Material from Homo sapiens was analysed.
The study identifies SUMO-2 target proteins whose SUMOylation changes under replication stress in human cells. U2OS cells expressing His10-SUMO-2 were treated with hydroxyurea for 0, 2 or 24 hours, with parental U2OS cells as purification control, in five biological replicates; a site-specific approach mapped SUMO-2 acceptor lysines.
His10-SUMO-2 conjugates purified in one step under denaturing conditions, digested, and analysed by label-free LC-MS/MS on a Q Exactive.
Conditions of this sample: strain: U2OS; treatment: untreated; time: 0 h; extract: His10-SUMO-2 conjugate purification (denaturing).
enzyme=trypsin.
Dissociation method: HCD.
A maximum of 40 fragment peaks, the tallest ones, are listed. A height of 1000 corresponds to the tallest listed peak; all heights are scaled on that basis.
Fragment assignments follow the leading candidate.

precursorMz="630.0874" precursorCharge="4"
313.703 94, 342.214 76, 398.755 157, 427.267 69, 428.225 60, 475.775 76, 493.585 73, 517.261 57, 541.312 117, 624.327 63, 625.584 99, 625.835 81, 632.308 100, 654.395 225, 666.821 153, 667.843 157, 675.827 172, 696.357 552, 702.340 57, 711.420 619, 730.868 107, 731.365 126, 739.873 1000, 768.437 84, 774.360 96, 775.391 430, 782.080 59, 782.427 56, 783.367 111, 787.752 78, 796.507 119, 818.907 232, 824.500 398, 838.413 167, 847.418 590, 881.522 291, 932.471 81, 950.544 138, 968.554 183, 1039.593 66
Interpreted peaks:
m/z 428.225: b4
m/z 475.775: b10-H2O++
m/z 493.585: y14+++
m/z 517.261: y15+++
m/z 541.312: b5
m/z 624.327: y11++
m/z 625.584: precursor-H2O++++
m/z 625.835: precursor-NH3++++
m/z 654.395: b6
m/z 667.843: y12++
m/z 696.357: y13++
m/z 711.420: b7
m/z 730.868: y14-H2O++
m/z 731.365: y14-NH3++
m/z 739.873: y14++
m/z 775.391: y15++
m/z 787.752: y23+++
m/z 796.507: a8
m/z 818.907: y16++
m/z 824.500: b8
m/z 838.413: y17-H2O++
m/z 847.418: y17++
m/z 881.522: b9
m/z 932.471: y19++
m/z 950.544: b10-H2O
m/z 968.554: b10
m/z 1039.593: b11
Peptide: GVDRLLGLGSASGSVGRVAMSREDK
Est. probability: 0.99
Other candidates: nothing close
PTMs: none; Mass error: +3.0 ppm; Taxon: Homo sapiens; Observed mass: 2516.320 Da; Residues the ladder does not order: G1-V2, D3-R4, V15-K25